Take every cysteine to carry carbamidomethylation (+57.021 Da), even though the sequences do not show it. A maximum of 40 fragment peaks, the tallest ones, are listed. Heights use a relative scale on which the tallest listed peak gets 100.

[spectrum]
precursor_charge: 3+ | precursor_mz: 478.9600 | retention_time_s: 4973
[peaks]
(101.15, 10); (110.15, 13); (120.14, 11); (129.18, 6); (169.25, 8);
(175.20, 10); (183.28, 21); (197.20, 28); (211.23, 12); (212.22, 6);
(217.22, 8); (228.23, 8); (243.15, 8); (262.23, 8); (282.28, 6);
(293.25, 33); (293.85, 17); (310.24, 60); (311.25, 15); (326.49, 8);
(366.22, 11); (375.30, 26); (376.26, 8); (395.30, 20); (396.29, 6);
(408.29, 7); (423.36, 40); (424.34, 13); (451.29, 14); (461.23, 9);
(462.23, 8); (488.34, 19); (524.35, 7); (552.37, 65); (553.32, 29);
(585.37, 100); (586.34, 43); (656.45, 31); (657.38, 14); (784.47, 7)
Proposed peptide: (+26)-LGLIEVQAPILSR (90%)
Mods: an acetaldehyde adduct on the N-terminus; Intensity explained: 75%; Backbone bonds with an ion: 11 of 12; Residues the ladder does not order: L1-G2
Peak assignments: 169.25: a2 | 175.20: y1 | 197.20: b2 | 262.23: y2 | 282.28: a3 | 293.25: y5++ | 310.24: b3 | 326.49: b6++ | 375.30: y3 | 376.26: y3 M+1 | 395.30: a4 | 423.36: b4 | 424.34: b4 M+1 | 488.34: y4 | 524.35: a5 | 552.37: b5 | 553.32: b5 M+1 | 585.37: y5 | 586.34: y5 M+1 | 656.45: y6 | 657.38: y6 M+1 | 784.47: y7

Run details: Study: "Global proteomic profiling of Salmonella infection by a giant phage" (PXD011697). Conditions of this sample: organism: Salmonella enterica serovar Typhimurium; material: cells; medium: M9CA medium with glucose. Digestion of the proteins employed trypsin. MS instrument: Orbitrap Fusion Lumos. The fragment scans are low resolution (about ±0.5 m/z).